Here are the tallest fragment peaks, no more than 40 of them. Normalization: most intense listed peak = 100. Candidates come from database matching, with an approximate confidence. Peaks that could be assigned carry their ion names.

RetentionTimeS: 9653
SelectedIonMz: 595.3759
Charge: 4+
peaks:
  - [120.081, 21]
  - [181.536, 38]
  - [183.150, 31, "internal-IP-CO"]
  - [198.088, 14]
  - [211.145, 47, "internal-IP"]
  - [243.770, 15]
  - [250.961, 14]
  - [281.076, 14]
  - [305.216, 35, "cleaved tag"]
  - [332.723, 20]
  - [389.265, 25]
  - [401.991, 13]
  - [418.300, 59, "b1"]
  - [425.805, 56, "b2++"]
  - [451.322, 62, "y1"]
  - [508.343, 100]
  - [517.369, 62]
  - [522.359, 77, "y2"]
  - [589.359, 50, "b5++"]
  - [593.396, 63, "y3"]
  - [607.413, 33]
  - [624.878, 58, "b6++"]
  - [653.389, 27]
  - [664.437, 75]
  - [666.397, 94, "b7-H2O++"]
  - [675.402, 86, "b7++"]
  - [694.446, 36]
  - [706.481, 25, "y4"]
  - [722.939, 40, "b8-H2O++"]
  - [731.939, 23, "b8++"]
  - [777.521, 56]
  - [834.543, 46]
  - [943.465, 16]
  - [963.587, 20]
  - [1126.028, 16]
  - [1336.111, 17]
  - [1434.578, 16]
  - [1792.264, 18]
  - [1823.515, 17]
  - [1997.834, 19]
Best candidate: [+304.2071]-LK[+304.2071]PDDATIPLLAAK[+304.2071]
Confidence in the match: 0.99
Modifications: a TMTpro tag on the N-terminus, a TMTpro tag on K2 and a TMTpro tag on K14; Molecular formula: C91[13C]21H191N19[15N]6O29; Theoretical neutral mass: 2377.4766 Da; Mass error: -0.9 ppm; Intensity explained: 52%; Cleavages seen: 10 of 13; Order taken from the database: P3-D5, P9-L10
Apparently also in the isolation window: [+304.2071]-LVFLGEQSVGK[+304.2071] [z=3] - y2 508.343, b2 517.369, y3 607.413, b3 664.437, y4 694.446, b4 777.521, b5 834.543, b6 963.587

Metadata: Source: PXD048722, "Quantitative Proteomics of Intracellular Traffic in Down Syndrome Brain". Taxonomy: Mus musculus. The sample: strain: Ts65Dn x B6C3F1 offspring; material: cerebral cortex synaptic fraction; extract: Triton-insoluble synaptic fraction. The protease here was trypsin. Measured on Orbitrap Fusion.